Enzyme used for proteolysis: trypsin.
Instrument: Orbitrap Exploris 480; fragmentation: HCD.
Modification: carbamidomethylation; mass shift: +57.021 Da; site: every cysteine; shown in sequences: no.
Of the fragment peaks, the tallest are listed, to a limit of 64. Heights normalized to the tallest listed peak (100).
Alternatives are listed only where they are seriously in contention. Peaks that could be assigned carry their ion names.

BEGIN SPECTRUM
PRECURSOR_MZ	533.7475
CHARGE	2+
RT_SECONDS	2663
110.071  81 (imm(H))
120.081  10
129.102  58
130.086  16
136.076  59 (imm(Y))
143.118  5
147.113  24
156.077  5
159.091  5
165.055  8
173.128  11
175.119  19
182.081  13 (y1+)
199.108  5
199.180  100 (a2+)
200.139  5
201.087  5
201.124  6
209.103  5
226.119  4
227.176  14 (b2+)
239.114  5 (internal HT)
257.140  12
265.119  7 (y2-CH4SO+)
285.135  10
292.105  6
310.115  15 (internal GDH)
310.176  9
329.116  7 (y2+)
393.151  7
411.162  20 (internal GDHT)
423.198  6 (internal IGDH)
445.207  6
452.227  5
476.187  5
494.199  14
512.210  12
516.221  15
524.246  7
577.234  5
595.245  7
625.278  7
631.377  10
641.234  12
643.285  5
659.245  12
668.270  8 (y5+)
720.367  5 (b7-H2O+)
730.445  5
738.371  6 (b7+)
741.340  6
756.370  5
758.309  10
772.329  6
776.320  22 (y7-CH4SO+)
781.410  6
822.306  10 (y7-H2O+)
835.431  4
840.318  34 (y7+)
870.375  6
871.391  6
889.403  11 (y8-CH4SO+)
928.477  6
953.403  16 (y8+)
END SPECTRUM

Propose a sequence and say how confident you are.
IIGDHTTM(ox)Y
Confidence: 99%
Next best: nothing close

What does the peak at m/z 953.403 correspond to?
Peak m/z 953.403 -> y8+: the last 8 residues (IGDHTTMY), charge 1+.

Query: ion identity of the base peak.
The signal at m/z 199.180 is annotated a2+: the first 2 residues (II), charge 1+, minus CO.